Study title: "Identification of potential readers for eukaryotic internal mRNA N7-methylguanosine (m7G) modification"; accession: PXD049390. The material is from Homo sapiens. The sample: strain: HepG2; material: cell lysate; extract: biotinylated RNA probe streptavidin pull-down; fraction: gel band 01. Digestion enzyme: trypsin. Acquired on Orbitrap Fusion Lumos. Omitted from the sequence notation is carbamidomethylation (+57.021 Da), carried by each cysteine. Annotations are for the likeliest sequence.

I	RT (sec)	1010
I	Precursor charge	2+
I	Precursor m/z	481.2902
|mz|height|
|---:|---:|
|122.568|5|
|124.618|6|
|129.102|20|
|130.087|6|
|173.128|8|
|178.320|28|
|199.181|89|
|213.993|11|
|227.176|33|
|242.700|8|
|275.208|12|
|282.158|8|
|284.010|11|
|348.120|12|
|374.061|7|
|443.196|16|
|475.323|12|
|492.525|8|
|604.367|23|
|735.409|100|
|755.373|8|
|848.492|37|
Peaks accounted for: y2+ +KK = 275.208, y4+ +SI = 475.323, y5+ +E = 604.367, y6+ +M = 735.409, y7+ +L = 848.492, b2+ +LL = 227.176, y1-H2O+ = 129.102, y1-NH3+ = 130.087, a2+ = 199.181, internal MES = 348.120
Sequence: LLMESIKK
ID confidence: very high, 99%
Modifications: none | Calculated monoisotopic mass: 960.5678 Da | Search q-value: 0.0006 | Protein match: DNA-directed RNA polymerase I subunit RPA1 (POLR1A, O95602) | Residues: 1349-1356 | Taxon: Homo sapiens | Neutral mass: 960.566 Da | Order not fixed by the main ion series: S5-I6